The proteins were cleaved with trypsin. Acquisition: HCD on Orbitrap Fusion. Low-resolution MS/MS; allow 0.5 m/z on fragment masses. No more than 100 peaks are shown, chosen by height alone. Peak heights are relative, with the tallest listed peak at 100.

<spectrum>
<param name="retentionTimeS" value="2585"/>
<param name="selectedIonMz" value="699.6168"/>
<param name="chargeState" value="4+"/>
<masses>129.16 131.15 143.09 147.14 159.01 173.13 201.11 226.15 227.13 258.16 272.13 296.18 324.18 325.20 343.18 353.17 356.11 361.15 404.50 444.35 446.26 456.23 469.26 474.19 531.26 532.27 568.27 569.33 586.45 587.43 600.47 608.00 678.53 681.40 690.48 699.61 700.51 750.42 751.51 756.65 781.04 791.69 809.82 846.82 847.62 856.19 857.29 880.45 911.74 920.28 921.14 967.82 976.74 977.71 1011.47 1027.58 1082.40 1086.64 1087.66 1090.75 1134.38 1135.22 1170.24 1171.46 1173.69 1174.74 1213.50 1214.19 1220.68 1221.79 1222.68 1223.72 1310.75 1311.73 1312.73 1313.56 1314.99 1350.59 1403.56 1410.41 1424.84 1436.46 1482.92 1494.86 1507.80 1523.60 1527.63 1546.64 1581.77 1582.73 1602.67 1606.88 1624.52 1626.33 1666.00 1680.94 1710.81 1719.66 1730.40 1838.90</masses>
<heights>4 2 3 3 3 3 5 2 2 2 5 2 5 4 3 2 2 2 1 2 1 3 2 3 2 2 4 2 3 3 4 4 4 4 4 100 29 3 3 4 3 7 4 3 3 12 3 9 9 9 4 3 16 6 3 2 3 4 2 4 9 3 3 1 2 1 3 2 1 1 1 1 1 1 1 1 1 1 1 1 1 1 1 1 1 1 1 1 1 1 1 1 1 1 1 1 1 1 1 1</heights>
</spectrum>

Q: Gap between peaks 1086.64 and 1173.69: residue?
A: Delta = 87.05; match: serine (S) (residue mass 87.03).

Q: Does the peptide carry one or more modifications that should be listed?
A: No reportable modification.

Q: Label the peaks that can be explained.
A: 129.16 [y1-H2O], 147.14 [y1], 173.13 [a2], 201.11 [b2], 258.16 [y2-NH3], 272.13 [b3], 343.18 [a4], 353.17 [b4-H2O], 586.45 [y5-NH3], 587.43 [y11^2+], 756.65 [y21^3+], 791.69 [y15^2+], 856.19 [y16^2+], 920.28 [y17^2+], 976.74 [y18^2+], 1086.64 [y10], 1087.66 [y10 M+1], 1090.75 [y20^2+], 1134.38 [y21^2+], 1173.69 [y11], 1174.74 [y11 M+1], 1213.50 [y23^2+], 1310.75 [y12], 1311.73 [y12 M+1], 1494.86 [y14], 1838.90 [y17]

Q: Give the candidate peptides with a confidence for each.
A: EAAVSASDILQESAIHSPGTVEKEAKK
Assignment confidence: 0.99
Not ruled out: nothing close

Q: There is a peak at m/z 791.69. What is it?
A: That's y15^2+ at m/z 791.69, in other words the last 15 residues (SAIHSPGTVEKEAKK), charge 2+.

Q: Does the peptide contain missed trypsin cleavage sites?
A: The peptide has 2, after K23 and K26.

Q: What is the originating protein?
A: Protein CUSTOS (CUSTOS, Q96C57), residues 163 to 189.